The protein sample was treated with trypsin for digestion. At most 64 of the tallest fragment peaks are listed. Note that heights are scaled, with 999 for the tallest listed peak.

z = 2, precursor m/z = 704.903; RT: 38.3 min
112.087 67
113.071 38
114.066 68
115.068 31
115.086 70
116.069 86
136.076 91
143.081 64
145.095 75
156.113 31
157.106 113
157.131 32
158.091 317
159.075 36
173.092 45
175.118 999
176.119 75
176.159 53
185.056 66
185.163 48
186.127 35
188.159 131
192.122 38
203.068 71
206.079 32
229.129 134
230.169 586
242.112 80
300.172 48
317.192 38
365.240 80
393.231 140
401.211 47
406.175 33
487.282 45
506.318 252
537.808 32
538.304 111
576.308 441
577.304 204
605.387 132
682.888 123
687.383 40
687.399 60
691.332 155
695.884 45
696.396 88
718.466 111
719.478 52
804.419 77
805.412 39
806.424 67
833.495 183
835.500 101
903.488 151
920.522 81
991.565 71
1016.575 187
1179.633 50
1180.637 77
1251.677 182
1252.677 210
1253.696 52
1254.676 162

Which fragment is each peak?
ion	m/z
y1 +R	175.118
y3 +AA	317.192
y6 +SAT	576.308
y7 +D	691.332
y8 +L	804.419
y9 +V	903.488
y10 +L	1016.575
b1 +(+229.16)-Y	393.231
b2 +L	506.318
b3 +V	605.387
b4 +L	718.466
b5 +D	833.495
b6 +S	920.522
b7 +A	991.565
y1-18	157.106
y1-17	158.091
y2-17	229.129
y4-17	401.211
a1	365.240
precursor-18^2	695.884
precursor-17^2	696.396
int(AA-28)	115.086
int(AA)	143.081
int(AT-28)	145.095
int(SA)	159.075
int(AT)	173.092
int(DS-18)	185.056
int(DS)	203.068
imm. R-17	112.087
imm. Y	136.076
intact tag	230.169

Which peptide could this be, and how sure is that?
(+229.16)-YLVLDSATAAR (prob. 0.99)

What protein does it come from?
Carotenoid oxygenase (HaLaN_13711, A0A699ZD92, Haematococcus lacustris), residues 282 to 292; number of other genes with the same peptide: 1.

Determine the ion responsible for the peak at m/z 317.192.
The peak at m/z 317.192 is assigned to y3, which represents the last 3 residues (AAR), charge 1+.